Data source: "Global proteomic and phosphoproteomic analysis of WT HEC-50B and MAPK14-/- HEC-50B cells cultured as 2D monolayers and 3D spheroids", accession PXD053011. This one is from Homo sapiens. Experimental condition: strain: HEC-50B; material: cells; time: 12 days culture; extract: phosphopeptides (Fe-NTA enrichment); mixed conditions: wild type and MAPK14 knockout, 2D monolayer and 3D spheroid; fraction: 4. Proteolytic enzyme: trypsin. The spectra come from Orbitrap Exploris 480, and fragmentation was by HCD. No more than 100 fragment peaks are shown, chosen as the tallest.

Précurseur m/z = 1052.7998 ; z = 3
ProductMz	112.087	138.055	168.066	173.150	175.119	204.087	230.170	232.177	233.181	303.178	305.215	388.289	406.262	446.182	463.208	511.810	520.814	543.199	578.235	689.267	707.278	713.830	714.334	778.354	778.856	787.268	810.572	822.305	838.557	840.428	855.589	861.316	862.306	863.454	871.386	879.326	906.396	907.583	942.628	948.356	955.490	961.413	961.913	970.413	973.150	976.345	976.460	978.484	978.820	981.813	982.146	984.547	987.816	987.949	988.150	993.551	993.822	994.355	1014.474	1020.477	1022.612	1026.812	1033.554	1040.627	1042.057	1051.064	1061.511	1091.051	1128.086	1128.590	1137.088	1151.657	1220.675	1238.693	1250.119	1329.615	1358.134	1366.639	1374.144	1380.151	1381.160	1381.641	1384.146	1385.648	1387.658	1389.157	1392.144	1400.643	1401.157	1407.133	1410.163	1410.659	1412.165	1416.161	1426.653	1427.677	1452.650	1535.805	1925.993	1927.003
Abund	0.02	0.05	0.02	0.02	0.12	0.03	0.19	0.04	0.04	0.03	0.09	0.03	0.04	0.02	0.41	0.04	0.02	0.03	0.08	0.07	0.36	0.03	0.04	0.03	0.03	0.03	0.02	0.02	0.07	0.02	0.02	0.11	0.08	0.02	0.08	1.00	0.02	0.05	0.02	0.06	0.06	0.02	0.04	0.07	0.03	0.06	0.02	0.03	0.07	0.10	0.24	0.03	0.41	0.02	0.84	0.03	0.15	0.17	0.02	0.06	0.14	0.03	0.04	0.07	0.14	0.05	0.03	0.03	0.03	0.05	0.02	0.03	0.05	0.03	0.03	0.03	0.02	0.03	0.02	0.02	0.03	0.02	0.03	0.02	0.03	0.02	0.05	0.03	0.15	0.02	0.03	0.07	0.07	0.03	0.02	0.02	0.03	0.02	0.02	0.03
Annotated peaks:
112.087,immonium R-17
175.119,y1
303.178,y2
305.215,tag ion
406.262,b1
446.182,y3-17
463.208,y3
511.810,b4-98^2
578.235,y4
689.267,y5-18
707.278,y5
810.572,a2
822.305,y6
838.557,b2
861.316,y7-18
862.306,y7-17
879.326,y7
907.583,b3-98
976.345,y8-17
1022.612,b4-98
1151.657,b5-98
Candidate: (+304.21)-TK(+304.21)S(+79.97)DES(+79.97)GEEK(+304.21)NGDEDC(+57.02)QR - 0.90
PTMs: a TMTpro tag on the N-terminus, a TMTpro tag on K2, phosphorylation on S3, phosphorylation on S6, a TMTpro tag on K10 and carbamidomethylation on C16 | Formula: C102[13C]21H203N29[15N]6O54P2S | Intensity explained: 38% | Cleavages seen: 9 of 17 | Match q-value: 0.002 | Taxon: Homo sapiens | Neutral mass: 3155.378 Da | Order not fixed by the main ion series: S3-N11